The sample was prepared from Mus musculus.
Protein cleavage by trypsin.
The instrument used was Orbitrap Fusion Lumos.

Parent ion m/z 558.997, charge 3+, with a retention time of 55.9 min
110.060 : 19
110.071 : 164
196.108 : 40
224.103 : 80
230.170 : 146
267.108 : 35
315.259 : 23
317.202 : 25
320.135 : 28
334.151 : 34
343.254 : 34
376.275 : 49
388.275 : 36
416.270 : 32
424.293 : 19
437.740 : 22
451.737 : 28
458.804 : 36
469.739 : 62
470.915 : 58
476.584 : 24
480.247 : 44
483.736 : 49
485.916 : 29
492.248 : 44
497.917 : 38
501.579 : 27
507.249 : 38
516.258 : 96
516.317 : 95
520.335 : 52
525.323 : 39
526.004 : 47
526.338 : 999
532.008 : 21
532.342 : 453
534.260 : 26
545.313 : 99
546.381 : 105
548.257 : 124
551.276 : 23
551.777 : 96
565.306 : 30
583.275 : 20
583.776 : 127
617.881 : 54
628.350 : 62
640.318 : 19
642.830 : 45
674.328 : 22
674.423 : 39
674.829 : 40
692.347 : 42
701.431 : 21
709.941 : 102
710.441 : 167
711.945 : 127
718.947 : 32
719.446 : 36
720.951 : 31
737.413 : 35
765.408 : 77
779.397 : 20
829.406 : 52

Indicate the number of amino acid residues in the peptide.
Its length is 8 residues.

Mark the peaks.
376.28 y1+ +K(+229.16), 546.38 y3+ +GL, 343.25 b1+ +(+229.16)-I, 424.29 b3++ +FK(+229.16), 565.31 b5++ +S(+79.97)D, 617.88 y7-H3PO4++, 458.80 b4-H3PO4++, 516.32 b5-H3PO4++, 315.26 a1+, 526.34 parent-H3PO4+++, 230.17 intact tag

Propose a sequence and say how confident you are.
(+229.16)-IFK(+229.16)S(+79.97)DGLK(+229.16)
Reliability: high, 95%
Lower-ranked matches: none

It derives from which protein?
ADP/ATP translocase 1 (Slc25a4, P48962), residues 164 to 171.

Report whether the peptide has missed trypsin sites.
1, after K3.